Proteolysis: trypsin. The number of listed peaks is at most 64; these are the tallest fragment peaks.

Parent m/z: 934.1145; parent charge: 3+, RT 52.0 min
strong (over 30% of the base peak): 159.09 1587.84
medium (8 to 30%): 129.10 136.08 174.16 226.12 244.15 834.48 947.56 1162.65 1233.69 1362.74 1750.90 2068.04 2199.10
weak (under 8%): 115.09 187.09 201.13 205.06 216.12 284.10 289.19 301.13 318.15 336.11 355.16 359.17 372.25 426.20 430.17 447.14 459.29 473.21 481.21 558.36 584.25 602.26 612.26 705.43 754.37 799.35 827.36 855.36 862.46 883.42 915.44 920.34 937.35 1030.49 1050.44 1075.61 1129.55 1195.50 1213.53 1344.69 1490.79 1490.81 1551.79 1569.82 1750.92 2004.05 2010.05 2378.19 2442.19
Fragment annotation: y1-H2O (129.10); immonium Y (136.08); immonium W (159.09); GM[Oxidation] internal (205.06); WN internal (301.13); GM[Oxidation]L internal (318.15); MGM[Oxidation] internal (336.11); PQE internal (355.16); b3 (359.17); PQEA internal (426.20); WNE internal (430.17); y4 (459.29); b4 (473.21); GM[Oxidation]LY internal (481.21); y5 (558.36); b5-H2O (584.25); b5 (602.26); y6 (705.43); y7 (834.48); b8-NH3 (920.34); b8 (937.35); y8 (947.56); b9 (1050.44); y9 (1075.61); y10 (1162.65); b10-H2O (1195.50); y11 (1233.69); y12 (1362.74); y13 (1490.79); y14-H2O (1569.82); y14 (1587.84); y15 (1750.90); y18-CH4SO (2004.05); y18 (2068.04); y19 (2199.10); y21-CH4SO (2378.19); y21 (2442.19)
Candidate: TAWNEMGM[Oxidation]LYPQEASQLEFVSKPK
Est. probability: 80%
Other possibilities: TAWNEM[Oxidation]GMLYPQEASQLEFVSKPK (prob. 15%)
The fragments leave the site open.
Precursor neutral mass: 2799.322 Da